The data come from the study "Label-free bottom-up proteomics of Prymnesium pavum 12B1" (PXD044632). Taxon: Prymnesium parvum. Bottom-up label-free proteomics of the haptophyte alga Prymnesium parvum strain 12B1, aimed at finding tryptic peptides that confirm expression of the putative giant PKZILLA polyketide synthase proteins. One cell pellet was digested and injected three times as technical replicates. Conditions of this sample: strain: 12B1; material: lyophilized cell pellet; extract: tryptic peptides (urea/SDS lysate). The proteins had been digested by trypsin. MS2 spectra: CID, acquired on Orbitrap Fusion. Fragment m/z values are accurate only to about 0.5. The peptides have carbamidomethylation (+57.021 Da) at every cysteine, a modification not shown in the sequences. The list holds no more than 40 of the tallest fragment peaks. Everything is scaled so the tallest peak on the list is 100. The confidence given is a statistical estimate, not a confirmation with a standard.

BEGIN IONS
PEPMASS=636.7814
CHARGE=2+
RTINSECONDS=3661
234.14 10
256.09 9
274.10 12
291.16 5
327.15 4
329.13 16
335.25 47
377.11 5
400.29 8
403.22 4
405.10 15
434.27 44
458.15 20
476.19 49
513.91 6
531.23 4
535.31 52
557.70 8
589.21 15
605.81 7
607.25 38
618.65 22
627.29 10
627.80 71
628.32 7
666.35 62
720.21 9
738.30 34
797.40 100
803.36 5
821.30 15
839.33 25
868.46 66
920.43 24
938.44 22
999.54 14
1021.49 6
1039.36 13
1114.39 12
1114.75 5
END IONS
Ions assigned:
ion	m/z
y2	234.14
y3	335.25
y4	434.27
y5	535.31
y6	666.35
y7	797.40
y8	868.46
y9	999.54
y10	1114.39
y10++	557.70
b3	274.10
b4	405.10
b5	476.19
b6	607.25
b7	738.30
b8	839.33
b9	938.44
b10	1039.36
b3-H2O	256.09
b5-H2O	458.15
b6-H2O	589.21
b7-H2O	720.21
b8-H2O	821.30
b9-H2O	920.43
b10-H2O	1021.49
a4	377.11
prec-H2O++	627.80
Assignment: GTDMAMMTVTSK
Reliability: high
Elemental formula: C50H89N13O19S3 | Bonds covered: 9 of 11 | Taxon: Prymnesium parvum | Precursor neutral mass: 1271.548 Da